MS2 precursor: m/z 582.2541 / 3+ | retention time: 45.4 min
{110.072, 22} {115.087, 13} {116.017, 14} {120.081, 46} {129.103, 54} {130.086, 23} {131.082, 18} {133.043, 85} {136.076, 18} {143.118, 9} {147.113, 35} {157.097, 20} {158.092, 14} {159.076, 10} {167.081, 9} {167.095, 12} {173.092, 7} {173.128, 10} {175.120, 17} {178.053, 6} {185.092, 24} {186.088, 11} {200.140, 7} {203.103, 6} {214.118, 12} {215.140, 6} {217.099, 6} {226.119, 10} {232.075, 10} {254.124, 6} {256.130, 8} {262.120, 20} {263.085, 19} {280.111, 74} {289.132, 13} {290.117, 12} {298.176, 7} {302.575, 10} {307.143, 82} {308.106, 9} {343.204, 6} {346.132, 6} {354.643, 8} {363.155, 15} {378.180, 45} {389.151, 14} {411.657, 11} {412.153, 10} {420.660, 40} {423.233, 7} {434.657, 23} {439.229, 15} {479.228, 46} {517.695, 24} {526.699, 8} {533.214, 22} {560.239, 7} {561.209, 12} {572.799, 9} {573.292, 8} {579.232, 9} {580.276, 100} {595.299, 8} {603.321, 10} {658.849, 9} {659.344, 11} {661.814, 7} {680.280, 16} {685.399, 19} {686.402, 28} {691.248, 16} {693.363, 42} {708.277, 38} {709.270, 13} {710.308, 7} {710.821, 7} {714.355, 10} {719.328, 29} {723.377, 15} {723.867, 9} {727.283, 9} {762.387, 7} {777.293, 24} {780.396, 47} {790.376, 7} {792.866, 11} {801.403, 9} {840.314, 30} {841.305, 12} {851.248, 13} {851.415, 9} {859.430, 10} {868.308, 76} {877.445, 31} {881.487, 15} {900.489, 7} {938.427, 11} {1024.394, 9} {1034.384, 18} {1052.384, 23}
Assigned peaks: 147.113 = y1 +K, 307.143 = y2 +C(cam), 378.180 = y3 +A, 479.228 = y4 +T, 580.276 = y5 +T, 693.363 = y6 +L, 780.396 = y7 +S, 877.445 = y8 +P, 439.229 = y8^2, 661.814 = y11^2 +REC(cam), 719.328 = y12^2 +D, 792.866 = y13^2 +F, 308.106 = b2 +C(cam)F, 579.232 = b4 +DR, 708.277 = b5 +E, 354.643 = b5^2, 868.308 = b6 +C(cam), 434.657 = b6^2, 1052.384 = b8 +PS, 526.699 = b8^2, 129.103 = y1-H2O, 130.086 = y1-NH3, 289.132 = y2-H2O, 762.387 = y7-H2O, 859.430 = y8-H2O, 691.248 = b5-NH3, 346.132 = b5-NH3^2, 1034.384 = b8-H2O, 517.695 = b8-H2O^2, 133.043 = a1, 280.111 = a2, 680.280 = a5, 840.314 = a6, 1024.394 = a8, 157.097 = internal-PS-CO, 167.081 = internal-PS-H2O, 173.092 = internal-TA, 185.092 = internal-PS, 203.103 = internal-TT, 215.140 = internal-LT, 232.075 = internal-AC(cam), 298.176 = internal-PSL, 561.209 = internal-DREC(cam), 120.081 = imm. F
Candidate: C(cam)FDREC(cam)PSLTTAC(cam)K
Confidence: high, 99%
Mass error: +1.5 ppm
Share of listed intensity explained: 64%
Cleavages seen: 13 of 13
Protein: Uncharacterized protein (GEV33_005744, A0A8J6LCC4)
Residues: 31-44
Organism: Tenebrio molitor
Order not shown by the fragments: none

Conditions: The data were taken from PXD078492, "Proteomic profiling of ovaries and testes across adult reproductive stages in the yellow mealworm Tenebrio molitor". Sample: Tenebrio molitor. Experimental condition: material: ovary; time: 1 days post-eclosion. Proteolysis: trypsin. Instrument: Q Exactive HF, HCD.